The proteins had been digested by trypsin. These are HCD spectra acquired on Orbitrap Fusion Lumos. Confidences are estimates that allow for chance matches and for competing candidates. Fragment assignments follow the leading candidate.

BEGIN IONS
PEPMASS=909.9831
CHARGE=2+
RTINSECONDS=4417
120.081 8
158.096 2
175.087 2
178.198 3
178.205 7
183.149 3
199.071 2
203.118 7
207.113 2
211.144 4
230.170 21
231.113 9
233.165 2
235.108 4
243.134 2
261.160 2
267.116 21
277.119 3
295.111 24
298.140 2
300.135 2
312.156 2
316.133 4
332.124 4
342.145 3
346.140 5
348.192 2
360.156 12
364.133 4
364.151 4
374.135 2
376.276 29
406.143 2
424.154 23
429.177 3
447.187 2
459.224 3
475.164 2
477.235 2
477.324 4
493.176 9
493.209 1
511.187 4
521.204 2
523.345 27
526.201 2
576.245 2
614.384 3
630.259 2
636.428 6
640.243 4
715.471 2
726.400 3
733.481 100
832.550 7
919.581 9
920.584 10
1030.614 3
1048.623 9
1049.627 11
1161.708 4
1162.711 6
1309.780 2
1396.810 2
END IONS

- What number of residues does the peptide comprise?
  Residues: 13.

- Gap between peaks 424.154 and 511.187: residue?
  The two peaks differ by 87.033; this matches serine (S), residue mass 87.032.

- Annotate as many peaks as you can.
  120.081,Imm-F
183.149,internal PL-CO
207.113,internal SF-CO
211.144,internal PL
230.170,whole tag
231.113,b2-CH4SO+
233.165,internal FI-CO
235.108,internal SF
243.134,internal IE
261.160,internal FI
267.116,a2+
277.119,internal FE
295.111,b2+
346.140,internal FES-H2O
348.192,internal SFI
360.156,b3-CH4SO+
364.151,internal FES
376.276,y1+
406.143,b3-H2O+
424.154,b3+
447.187,b4-CH4SO+
477.235,internal ESFI
493.176,b4-H2O+
511.187,b4+
523.345,y2+
636.428,y3+
640.243,b5-H2O+
715.471,y4-H2O+
733.481,y4+
832.550,y5+
919.581,y6+
920.584,y6+ isotope
1030.614,y7-H2O+
1048.623,y7+
1049.627,y7+ isotope
1161.708,y8+

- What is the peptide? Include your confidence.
  1. M(ox)FESFIESVPLFK(tmt) [0.99]